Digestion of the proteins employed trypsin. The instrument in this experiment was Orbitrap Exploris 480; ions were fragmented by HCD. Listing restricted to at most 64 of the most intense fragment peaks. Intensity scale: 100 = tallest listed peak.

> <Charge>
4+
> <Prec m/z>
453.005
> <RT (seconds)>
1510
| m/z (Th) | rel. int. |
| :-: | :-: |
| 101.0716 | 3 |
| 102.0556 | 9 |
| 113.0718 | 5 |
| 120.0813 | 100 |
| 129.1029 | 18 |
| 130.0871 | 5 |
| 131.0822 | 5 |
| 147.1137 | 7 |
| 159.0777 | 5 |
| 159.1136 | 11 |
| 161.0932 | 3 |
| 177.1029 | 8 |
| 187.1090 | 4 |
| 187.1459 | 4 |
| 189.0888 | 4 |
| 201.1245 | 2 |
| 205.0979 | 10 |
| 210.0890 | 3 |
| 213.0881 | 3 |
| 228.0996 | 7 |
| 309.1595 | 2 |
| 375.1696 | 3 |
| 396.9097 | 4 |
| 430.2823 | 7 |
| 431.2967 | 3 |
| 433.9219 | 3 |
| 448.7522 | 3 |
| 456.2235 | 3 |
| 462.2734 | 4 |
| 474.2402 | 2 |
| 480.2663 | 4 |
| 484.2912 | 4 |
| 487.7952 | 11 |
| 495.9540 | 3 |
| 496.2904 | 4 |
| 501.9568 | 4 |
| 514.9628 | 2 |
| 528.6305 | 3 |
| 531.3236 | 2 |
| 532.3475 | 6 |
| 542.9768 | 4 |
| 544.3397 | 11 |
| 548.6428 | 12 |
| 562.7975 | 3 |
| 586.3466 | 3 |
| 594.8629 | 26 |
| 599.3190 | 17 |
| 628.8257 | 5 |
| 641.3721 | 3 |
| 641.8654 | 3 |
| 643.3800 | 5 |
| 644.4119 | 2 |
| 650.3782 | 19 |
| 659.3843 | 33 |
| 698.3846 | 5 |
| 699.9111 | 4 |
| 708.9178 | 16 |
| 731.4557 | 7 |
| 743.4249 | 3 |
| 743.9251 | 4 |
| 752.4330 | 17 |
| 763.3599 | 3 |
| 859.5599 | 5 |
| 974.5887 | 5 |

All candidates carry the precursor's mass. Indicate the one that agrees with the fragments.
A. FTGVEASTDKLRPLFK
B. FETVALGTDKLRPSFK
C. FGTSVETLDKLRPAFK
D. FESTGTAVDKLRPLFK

Choice C, FGTSVETLDKLRPAFK.

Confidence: confident
Annotation: y1 = 147.1137 | y4 = 462.2734 | y6 = 731.4557 | y7 = 859.5599 | y7++ = 430.2823 | y8 = 974.5887 | y8++ = 487.7952 | y9++ = 544.3397 | y10++ = 594.8629 | y10+++ = 396.9097 | y11++ = 659.3843 | y12++ = 708.9178 | y13++ = 752.4330 | y13+++ = 501.9568 | b2 = 205.0979 | y1-H2O = 129.1029 | y1-NH3 = 130.0871 | y10-NH3++ = 586.3466 | y11-H2O++ = 650.3782 | y12-H2O++ = 699.9111 | y13-H2O++ = 743.4249 | y13-NH3++ = 743.9251 | b4-H2O = 375.1696 | b5-H2O = 474.2402 | a2 = 177.1029 | precursor-NH3++++ = 448.7522 | int. GT-CO = 131.0822 | int. GT = 159.0777 | int. SV-CO = 159.1136 | int. TS-CO = 161.0932 | int. SV = 187.1090 | int. TS = 189.0888 | imm. E = 102.0556 | imm. F = 120.0813